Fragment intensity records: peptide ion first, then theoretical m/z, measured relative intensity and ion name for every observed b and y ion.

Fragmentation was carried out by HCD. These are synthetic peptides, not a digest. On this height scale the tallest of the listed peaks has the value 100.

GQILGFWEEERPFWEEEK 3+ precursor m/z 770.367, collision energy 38
147.113 19.0 "y1"
186.087 100.0 "b2"
276.155 10.0 "y2"
299.171 18.0 "b3"
405.198 4.0 "y3"
534.241 5.0 "y4"
720.320 2.0 "y5"
754.339 2.0 "y11(2+)"
847.378 3.0 "y12(2+)"
964.441 4.0 "y7"
1120.542 2.0 "y8"
1249.585 4.0 "y9"
1378.627 5.0 "y10"
1507.670 6.0 "y11"
1693.749 4.0 "y12"

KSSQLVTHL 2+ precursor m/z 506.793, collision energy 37
132.102 2.0 "y1"
216.134 8.0 "b2"
269.161 100.0 "y2"
303.166 2.0 "b3"
370.208 60.0 "y3"
372.716 3.0 "b7(2+)"
431.225 5.0 "b4"
441.246 4.0 "b8(2+)"
469.277 22.0 "y4"
544.309 13.0 "b5"
582.361 12.0 "y5"
643.377 13.0 "b6"
710.420 3.0 "y6"
744.425 22.0 "b7"
797.452 13.0 "y7"
881.484 3.0 "b8"
884.484 26.0 "y8"

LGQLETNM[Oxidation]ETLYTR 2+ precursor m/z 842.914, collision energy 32
171.113 14.0 "b2"
175.119 15.0 "y1"
276.167 23.0 "y2"
299.171 100.0 "b3"
412.255 10.0 "b4"
439.230 36.0 "y3"
541.298 4.0 "b5"
552.314 21.0 "y4"
572.769 3.0 "y9(2+)"
642.346 2.0 "b6"
653.362 29.0 "y5"
693.832 2.0 "y11(2+)"
782.404 24.0 "y6"
929.440 12.0 "y7"
1043.483 24.0 "y8"
1144.530 47.0 "y9"
1273.573 43.0 "y10"
1386.657 20.0 "y11"
1571.737 2.0 "y13"

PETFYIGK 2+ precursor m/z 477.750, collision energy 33
147.113 36.0 "y1"
204.134 100.0 "y2"
227.103 63.0 "b2"
317.218 58.0 "y3"
328.150 32.0 "b3"
475.219 21.0 "b4"
480.282 38.0 "y4"
627.350 22.0 "y5"
638.282 17.0 "b5"
728.398 73.0 "y6"
751.366 1.0 "b6"
808.388 2.0 "b7"
857.440 55.0 "y7"

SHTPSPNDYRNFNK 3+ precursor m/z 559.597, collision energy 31
147.113 10.0 "y1"
212.103 3.8 "b4(2+)"
225.098 100.0 "b2"
261.156 6.2 "y2"
326.146 36.3 "b3"
421.219 31.2 "y6(2+)"
510.231 3.8 "b5"
522.267 1.2 "y4"
535.754 1.2 "y8(2+)"
584.281 45.0 "y9(2+)"
627.797 20.0 "y10(2+)"
676.323 62.5 "y11(2+)"
678.368 1.2 "y5"
726.847 42.5 "y12(2+)"
765.840 3.8 "b13(2+)"
836.353 2.5 "b8"
841.432 8.8 "y6"
956.458 3.8 "y7"
1070.501 3.8 "y8"
1167.554 13.7 "y9"
1254.586 5.0 "y10"

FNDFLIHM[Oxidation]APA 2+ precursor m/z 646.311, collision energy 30
187.108 100.0 "y2"
258.145 7.0 "y3"
262.119 25.0 "b2"
377.146 30.0 "b3"
405.180 4.0 "y4"
517.742 3.0 "b8(2+)"
524.214 5.0 "b4"
542.239 26.0 "y5"
637.298 6.0 "b5"
655.323 14.0 "y6"
768.407 13.0 "y7"
887.441 5.0 "b7"
915.476 9.0 "y8"
1030.503 10.0 "y9"
1034.476 7.0 "b8"
1105.514 17.0 "b9"

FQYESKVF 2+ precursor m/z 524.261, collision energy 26
166.086 18.0 "y1"
265.155 6.0 "y2"
276.134 73.0 "b2"
386.697 1.0 "y6(2+)"
392.187 2.0 "b6(2+)"
393.250 4.0 "y3"
439.198 8.0 "b3"
441.721 12.0 "b7(2+)"
450.727 7.0 "y7(2+)"
480.282 13.0 "y4"
568.240 3.0 "b4"
609.324 16.0 "y5"
655.272 3.0 "b5"
772.388 100.0 "y6"
783.367 6.0 "b6"
882.436 13.0 "b7"
900.446 5.0 "y7"

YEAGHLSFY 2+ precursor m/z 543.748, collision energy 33
182.081 100.0 "y1"
293.113 43.0 "b2"
329.150 28.0 "y2"
379.677 6.0 "b7(2+)"
558.231 21.0 "b5"
666.325 8.0 "y5"
671.315 16.0 "b6"
723.346 9.0 "y6"
758.347 25.0 "b7"
794.383 35.0 "y7"
905.415 25.0 "b8"
923.426 17.0 "y8"

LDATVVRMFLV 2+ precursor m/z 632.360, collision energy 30
118.086 16.0 "y1"
229.118 100.0 "b2"
231.170 43.0 "y2"
300.155 32.0 "b3"
378.224 16.0 "b7(2+)"
401.203 13.0 "b4"
443.744 5.0 "b8(2+)"
500.271 8.0 "b5"
665.380 40.0 "y5"
755.441 17.0 "b7"
764.449 92.0 "y6"
863.517 79.0 "y7"
886.482 27.0 "b8"
964.565 65.0 "y8"
1033.550 77.0 "b9"
1035.602 72.0 "y9"
1146.634 24.0 "b10"
1150.629 35.0 "y10"

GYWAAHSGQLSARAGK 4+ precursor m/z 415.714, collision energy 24
147.113 4.0 "y1"
221.092 15.0 "b2"
295.174 7.0 "y6(2+)"
351.716 7.0 "y7(2+)"
371.204 13.0 "y11(3+)"
394.883 15.0 "y12(3+)"
407.171 1.0 "b3"
415.746 21.0 "y8(2+)"
418.562 49.0 "y13(3+)"
444.257 4.0 "y9(2+)"
480.588 100.0 "y14(3+)"
487.773 17.0 "y10(2+)"
502.310 12.0 "y5"
556.302 19.0 "y11(2+)"
589.342 33.0 "y6"
591.821 34.0 "y12(2+)"
627.339 32.0 "y13(2+)"
702.426 10.0 "y7"
887.506 1.0 "y9"
974.538 3.0 "y10"